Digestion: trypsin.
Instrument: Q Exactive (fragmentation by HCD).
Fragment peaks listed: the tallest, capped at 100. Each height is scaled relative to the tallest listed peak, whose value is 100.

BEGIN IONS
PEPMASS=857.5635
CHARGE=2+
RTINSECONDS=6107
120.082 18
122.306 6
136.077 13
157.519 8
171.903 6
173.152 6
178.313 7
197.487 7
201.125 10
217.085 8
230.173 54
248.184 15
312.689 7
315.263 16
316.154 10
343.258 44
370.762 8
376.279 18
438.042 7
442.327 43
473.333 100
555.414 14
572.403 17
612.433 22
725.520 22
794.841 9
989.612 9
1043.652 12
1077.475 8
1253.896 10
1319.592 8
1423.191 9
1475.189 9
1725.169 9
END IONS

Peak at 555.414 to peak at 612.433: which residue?
Between the peaks lies a gap of 57.019, matching glycine (G), for which the residue mass is 57.021.

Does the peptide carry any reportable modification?
Yes - a TMT 6/10/11-plex tag on the N-terminus and a TMT 6/10/11-plex tag on K12.

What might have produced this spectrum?
[TMT6plex]-IVIGLFGNVVPK[TMT6plex] (almost certain)

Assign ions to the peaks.
| m/z | ion |
|---|---|
| 120.08 | immonium F |
| 230.17 | whole tag |
| 315.26 | a1 |
| 343.26 | b1 |
| 376.28 | y1 |
| 442.33 | b2 |
| 473.33 | y2 |
| 555.41 | b3 |
| 572.40 | y3 |
| 612.43 | b4 |
| 725.52 | b5 |
| 989.61 | y7 |
| 1043.65 | b8 |